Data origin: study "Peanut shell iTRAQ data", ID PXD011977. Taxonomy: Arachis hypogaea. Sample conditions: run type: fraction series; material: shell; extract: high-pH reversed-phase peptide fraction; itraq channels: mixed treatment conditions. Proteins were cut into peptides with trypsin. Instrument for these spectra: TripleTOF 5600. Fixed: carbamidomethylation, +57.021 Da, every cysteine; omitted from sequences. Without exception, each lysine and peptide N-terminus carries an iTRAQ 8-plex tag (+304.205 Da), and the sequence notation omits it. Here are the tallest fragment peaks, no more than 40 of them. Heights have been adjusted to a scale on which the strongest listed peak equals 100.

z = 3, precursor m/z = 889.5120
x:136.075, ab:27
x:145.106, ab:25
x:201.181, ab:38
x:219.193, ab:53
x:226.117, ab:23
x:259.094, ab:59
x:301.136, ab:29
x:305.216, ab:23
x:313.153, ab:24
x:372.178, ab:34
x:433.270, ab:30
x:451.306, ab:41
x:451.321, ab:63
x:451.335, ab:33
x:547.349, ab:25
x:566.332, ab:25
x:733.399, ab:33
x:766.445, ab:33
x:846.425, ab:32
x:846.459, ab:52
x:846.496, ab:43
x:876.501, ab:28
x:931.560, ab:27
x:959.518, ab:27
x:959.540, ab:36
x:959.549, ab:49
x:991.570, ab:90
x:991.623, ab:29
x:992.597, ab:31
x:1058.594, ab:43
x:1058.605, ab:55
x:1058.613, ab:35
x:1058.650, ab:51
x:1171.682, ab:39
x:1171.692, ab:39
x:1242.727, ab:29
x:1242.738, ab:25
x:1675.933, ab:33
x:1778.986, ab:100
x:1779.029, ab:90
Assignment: QNEGIIVIAATNFPQSLDK - highly likely
Elemental formula: C105[13C]14H196N30[15N]2O36; Theoretical neutral mass: 2665.4900 Da; Precursor mass error: +9.0 ppm; Explained intensity: 28%; Cleavages seen: 8 of 18; Measured neutral mass: 2665.514 Da; Residues whose order the peaks leave open: N2-I5, A10-F13, P14-D18
What each peak is: b1 433.27; y1 451.32; b5 846.46; y5-H2O 876.50; b6 959.55; y6 991.57; b7 1058.61; b8 1171.69; b9 1242.74; b13 1675.93